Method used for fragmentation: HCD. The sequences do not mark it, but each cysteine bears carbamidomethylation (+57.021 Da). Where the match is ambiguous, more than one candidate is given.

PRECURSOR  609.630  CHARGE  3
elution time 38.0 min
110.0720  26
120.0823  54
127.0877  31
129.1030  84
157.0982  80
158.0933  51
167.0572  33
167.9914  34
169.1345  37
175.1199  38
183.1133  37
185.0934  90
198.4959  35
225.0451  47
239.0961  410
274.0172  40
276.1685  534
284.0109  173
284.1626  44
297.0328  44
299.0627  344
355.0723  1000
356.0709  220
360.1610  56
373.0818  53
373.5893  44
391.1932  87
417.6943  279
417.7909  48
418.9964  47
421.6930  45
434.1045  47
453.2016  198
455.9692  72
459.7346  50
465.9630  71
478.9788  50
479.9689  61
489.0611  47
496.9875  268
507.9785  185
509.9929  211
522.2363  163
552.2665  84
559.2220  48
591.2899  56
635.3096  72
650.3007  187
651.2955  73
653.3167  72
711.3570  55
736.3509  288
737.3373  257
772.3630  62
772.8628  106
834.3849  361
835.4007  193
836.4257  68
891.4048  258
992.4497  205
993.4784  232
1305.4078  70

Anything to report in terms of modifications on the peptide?
Modifications to report: none.

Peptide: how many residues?
17 amino acid residues.

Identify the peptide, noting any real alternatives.
SPVPPEEVTGPSQMDTR (confidence 0.99)

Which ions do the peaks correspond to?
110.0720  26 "?"
120.0823  54 "?"
127.0877  31 "?"
129.1030  84 "?"
157.0982  80 "a2"
158.0933  51 "y1-NH3"
167.0572  33 "?"
167.9914  34 "?"
169.1345  37 "?"
175.1199  38 "y1"
183.1133  37 "?"
185.0934  90 "b2"
198.4959  35 "?"
225.0451  47 "?"
239.0961  410 "?"
274.0172  40 "?"
276.1685  534 "y2"
284.0109  173 "?"
284.1626  44 "b3"
297.0328  44 "?"
299.0627  344 "?"
355.0723  1000 "?"
356.0709  220 "?"
360.1610  56 "y6-H2O(2+)"
373.0818  53 "?"
373.5893  44 "?"
391.1932  87 "y3"
417.6943  279 "y7(2+)"
417.7909  48 "?"
418.9964  47 "?"
421.6930  45 "?"
434.1045  47 "?"
453.2016  198 "internal PPEE"
455.9692  72 "?"
459.7346  50 "?"
465.9630  71 "?"
478.9788  50 "?"
479.9689  61 "?"
489.0611  47 "?"
496.9875  268 "?"
507.9785  185 "?"
509.9929  211 "?"
522.2363  163 "y4"
552.2665  84 "internal PPEEV"
559.2220  48 "internal PSQMD"
591.2899  56 "?"
635.3096  72 "?"
650.3007  187 "y5"
651.2955  73 "?"
653.3167  72 "internal PPEEVT"
711.3570  55 "?"
736.3509  288 "b7"
737.3373  257 "y6"
772.3630  62 "y14(2+)"
772.8628  106 "y14(2+) isotope"
834.3849  361 "y7"
835.4007  193 "?"
836.4257  68 "?"
891.4048  258 "y8"
992.4497  205 "y9"
993.4784  232 "?"
1305.4078  70 "?"

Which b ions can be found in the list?
b2, b3 and b7.